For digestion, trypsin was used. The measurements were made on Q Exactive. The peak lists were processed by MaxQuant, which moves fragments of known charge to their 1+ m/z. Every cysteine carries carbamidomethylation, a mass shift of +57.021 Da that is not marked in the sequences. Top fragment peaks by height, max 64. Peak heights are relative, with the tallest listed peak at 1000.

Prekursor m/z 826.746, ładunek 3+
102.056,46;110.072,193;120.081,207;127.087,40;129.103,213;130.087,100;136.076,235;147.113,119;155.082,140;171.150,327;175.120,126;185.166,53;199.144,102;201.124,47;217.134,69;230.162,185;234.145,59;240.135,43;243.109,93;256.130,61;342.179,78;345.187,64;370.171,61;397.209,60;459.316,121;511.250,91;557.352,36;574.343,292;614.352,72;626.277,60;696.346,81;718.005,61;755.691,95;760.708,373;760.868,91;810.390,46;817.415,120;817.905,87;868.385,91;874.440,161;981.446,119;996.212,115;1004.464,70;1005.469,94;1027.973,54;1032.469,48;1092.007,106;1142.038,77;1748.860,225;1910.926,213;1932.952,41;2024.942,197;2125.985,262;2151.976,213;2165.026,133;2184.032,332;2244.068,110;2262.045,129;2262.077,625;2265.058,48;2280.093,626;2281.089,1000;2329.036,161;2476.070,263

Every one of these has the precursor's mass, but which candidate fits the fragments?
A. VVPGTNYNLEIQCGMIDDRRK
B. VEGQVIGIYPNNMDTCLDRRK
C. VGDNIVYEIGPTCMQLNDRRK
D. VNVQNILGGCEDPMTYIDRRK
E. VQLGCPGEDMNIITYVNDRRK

(A)
A count of matched b and y ions gives 15 for A, 4 for B, 4 for C, 4 for D and 4 for E.

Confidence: 0.99
Assignments:
y1: 147.113
y3: 459.316
y3²⁺: 230.162
y4: 574.343
y5²⁺: 345.187
y11²⁺: 696.346
y12²⁺: 760.868
y13²⁺: 817.415
y14²⁺: 874.440
y15: 1910.926
y16: 2024.942
y17: 2125.985
y18²⁺: 1092.007
y19: 2280.093
b2: 199.144
y1-H2O: 129.103
y1-NH3: 130.087
y16-NH3²⁺: 1004.464
y18-H2O: 2165.026
y19-H2O: 2262.077
a2: 171.150
internal PG-CO: 127.087
internal PG: 155.082
internal PGT: 256.130
internal PGTN: 370.171
imm. E: 102.056
imm. Y: 136.076
y19+i: 2281.089